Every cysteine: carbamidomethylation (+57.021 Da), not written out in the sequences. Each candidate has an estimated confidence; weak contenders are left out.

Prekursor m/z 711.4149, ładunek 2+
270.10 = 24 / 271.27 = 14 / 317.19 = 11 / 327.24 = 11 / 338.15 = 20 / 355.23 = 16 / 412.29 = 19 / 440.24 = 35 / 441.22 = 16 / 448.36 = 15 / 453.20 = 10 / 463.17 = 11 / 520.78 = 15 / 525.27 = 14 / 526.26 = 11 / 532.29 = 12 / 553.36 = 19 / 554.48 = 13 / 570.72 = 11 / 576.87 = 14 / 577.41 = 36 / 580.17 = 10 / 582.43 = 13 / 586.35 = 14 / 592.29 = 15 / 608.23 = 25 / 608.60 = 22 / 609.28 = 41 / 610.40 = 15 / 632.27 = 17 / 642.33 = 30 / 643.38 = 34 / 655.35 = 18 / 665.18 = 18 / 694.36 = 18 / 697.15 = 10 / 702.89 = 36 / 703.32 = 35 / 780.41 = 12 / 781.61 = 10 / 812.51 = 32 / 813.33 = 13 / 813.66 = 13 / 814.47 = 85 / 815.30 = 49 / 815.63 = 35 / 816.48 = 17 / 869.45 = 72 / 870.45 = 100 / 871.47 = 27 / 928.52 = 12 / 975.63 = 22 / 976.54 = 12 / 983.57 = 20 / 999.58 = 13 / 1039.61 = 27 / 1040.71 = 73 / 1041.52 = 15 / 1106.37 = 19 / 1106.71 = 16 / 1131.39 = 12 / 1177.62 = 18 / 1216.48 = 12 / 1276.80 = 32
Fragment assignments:
m/z 317.19: y3 +AVK
m/z 448.36: y4 +M
m/z 642.33: y6 +GH
m/z 812.51: y8 +GL
m/z 869.45: y9 +G
m/z 1039.61: y11 +GL
m/z 576.87: y12++ +I
m/z 270.10: b3 +IGV
m/z 440.24: b5 +IG
m/z 553.36: b6 +L
m/z 780.41: b9 +GGL
m/z 592.29: b7-H2O
m/z 355.23: a4
m/z 412.29: a5
m/z 525.27: a6
m/z 582.43: a7
m/z 702.89: parent-H2O++
m/z 703.32: parent-NH3++
m/z 813.33: y8 isotope
Possible peptides: {"IGVIGLGGLGHMAVK": 0.99}
Modifications: none | Calculated monoisotopic mass: 1420.8224 Da | Cleavages seen: 8 of 14 | Protein: Enoyl reductase (ER) domain-containing protein (AB1Y20_020016, A0AB34JWU6) | Taxon: Prymnesium parvum | Observed mass: 1420.815 Da | Order not fixed by the main ion series: I1-V3, G8-L9, G10-H11, A13-K15

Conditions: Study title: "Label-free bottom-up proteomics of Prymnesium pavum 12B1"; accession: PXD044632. The sample was taken from Prymnesium parvum. Sample details: strain: 12B1; material: lyophilized cell pellet; extract: tryptic peptides (urea/SDS lysate). Protein cleavage by trypsin. The peptide ions were fragmented by CID; the mass spectrometer was Orbitrap Fusion. Fragment tolerance: 0.5 m/z.